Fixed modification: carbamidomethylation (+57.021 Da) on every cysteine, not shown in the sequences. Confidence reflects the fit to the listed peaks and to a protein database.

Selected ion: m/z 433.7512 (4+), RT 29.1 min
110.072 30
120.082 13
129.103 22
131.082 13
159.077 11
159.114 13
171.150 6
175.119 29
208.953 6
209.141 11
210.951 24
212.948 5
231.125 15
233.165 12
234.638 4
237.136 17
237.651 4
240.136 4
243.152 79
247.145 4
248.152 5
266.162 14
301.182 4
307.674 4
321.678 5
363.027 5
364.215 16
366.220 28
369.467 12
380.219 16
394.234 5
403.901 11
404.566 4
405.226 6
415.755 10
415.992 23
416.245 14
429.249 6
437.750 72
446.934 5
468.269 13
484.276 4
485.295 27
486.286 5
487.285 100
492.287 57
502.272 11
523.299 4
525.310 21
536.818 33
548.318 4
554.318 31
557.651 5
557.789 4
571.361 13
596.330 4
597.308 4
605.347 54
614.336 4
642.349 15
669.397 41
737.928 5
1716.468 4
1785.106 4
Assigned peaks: y1 +R = 175.12; y4 +PGR = 485.30; y4^2 = 243.15; y5 +E = 614.34; y5^2 = 307.67; y6^2 +L = 364.22; y7^2 +F = 437.75; y8^2 +V = 487.29; y9^2 +V = 536.82; y10^2 +H = 605.35; y10^3 = 403.90; y11^2 +K = 669.40; y12^2 +H = 737.93; y12^3 = 492.29; y12^4 = 369.47; y13^3 +V = 525.31; y13^4 = 394.23; y14^3 +S = 554.32; y14^4 = 415.99; b2 +AS = 159.08; b5 +VHK = 523.30; b7^2 +HV = 380.22; y4-17 = 468.27; y4-17^2 = 234.64; y5-18 = 596.33; y5-17 = 597.31; b3-18 = 240.14; b6-18 = 642.35; b6-18^2 = 321.68; a2 = 131.08; parent-18^4 = 429.25; internal VH-28 = 209.14; internal VH = 237.14; internal VF = 247.15; internal HK = 266.16; immonium H = 110.07; immonium F = 120.08; y14^4 iso1 = 416.25
Putative IDs:
- ASVHKHVVFLEPGRR - 99%
Mods: none
Chemical formula: C78H126N26O19
Mass error: +3.7 ppm
Explained intensity: 78%
Bond coverage: 12 of 14
Protein: Amphoterin-induced protein 3 (AMIGO3, Q86WK7)
Residues: 448-462
Taxon: Homo sapiens

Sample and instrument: The sample material stems from Homo sapiens. The sample was digested using trypsin. MS2 fragmentation method: HCD.